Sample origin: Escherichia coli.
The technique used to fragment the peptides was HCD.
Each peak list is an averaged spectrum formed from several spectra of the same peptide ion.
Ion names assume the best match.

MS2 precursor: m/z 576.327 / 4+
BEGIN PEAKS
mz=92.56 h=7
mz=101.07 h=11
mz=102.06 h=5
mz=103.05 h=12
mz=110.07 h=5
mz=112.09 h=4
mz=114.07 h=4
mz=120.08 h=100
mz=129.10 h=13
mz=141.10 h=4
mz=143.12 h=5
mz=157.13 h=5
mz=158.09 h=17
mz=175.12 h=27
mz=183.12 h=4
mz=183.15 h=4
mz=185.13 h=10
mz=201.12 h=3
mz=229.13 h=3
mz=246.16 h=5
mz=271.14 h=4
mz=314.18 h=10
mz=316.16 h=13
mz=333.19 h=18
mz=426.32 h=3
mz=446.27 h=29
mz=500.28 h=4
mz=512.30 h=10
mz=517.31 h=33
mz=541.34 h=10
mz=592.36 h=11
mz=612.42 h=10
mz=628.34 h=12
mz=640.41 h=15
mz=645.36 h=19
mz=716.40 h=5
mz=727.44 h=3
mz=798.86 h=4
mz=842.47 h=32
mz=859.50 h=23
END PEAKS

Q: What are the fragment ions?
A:
175.12,y1+ +R
246.16,y2+ +A
333.19,y3+ +S
446.27,y4+ +L
517.31,y5+ +A
645.36,y6+ +Q
716.40,y7+ +A
541.34,b5+
640.41,b6+ +V
727.44,b7+ +S
842.47,b8+ +D
158.09,y1-NH3+
229.13,y2-NH3+
316.16,y3-NH3+
500.28,y5-NH3+
628.34,y6-NH3+
314.18,y6-H2O++
512.30,b10-H2O++
612.42,a6+
157.13,internal AL-CO
185.13,internal AL
201.12,internal LS
271.14,internal AQA
101.07,immonium Q
102.06,immonium E
112.09,immonium R-NH3
120.08,immonium F

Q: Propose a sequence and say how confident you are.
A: RALLSVSDKAGIVEFAQALSAR
Chance of being right: 99%
Competing matches: none

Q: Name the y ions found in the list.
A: y1, y2, y3, y4, y5, y6 and y7.